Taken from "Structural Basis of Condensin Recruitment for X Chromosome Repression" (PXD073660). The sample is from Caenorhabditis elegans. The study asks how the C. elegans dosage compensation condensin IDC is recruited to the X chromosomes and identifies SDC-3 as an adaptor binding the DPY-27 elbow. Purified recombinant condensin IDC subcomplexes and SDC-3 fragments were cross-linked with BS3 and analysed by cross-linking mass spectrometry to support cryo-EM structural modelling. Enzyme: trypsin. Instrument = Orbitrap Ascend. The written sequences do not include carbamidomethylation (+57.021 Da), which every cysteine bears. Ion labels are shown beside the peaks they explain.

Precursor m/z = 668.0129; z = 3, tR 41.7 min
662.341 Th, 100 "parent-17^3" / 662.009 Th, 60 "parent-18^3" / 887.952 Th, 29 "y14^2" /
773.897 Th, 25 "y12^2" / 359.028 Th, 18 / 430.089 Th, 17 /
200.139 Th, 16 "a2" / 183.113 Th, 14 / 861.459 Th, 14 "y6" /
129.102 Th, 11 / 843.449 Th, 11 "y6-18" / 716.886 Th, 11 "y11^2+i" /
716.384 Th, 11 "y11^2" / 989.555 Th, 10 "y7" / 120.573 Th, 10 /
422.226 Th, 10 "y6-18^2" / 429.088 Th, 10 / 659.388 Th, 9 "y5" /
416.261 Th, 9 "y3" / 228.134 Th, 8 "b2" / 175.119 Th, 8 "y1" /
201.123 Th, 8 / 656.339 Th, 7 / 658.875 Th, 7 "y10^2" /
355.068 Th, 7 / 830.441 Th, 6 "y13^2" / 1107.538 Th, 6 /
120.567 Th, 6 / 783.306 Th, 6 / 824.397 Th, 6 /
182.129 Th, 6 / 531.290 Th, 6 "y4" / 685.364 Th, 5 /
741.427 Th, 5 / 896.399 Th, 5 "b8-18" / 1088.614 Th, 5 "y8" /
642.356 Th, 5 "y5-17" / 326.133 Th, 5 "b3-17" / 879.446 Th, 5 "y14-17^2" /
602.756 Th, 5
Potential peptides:
1. QVDLDDDIVKW(ox)KDIQR (0.90)
Modifications: oxidation on W11; Molecular formula: C87H140N24O30; Calculated mass: 2001.0167 Da; Error: +0.1 ppm; Matched intensity: 72%; Taxon: Caenorhabditis elegans; Order taken from the database: Q1-V2, D7-I8, I14-Q15